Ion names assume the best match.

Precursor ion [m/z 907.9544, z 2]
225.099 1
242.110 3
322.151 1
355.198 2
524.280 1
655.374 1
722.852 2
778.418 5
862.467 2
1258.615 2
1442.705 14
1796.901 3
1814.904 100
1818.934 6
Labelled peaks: y7 (778.418), y11 (1258.615), y13 +PS (1442.705), b3-H2O (242.110), b4-H2O (355.198), precursor (1814.904)
Ranked matches:
- TASIPSHEDVYNAIAAR [60%]
- something else [40%]

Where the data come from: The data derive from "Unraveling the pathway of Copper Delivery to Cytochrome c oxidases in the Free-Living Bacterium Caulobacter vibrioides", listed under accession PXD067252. Source organism: Caulobacter vibrioides NA1000. The sample: strain: NA1000; material: whole cells. Protease used: trypsin. For these measurements the instrument was timsTOF Pro.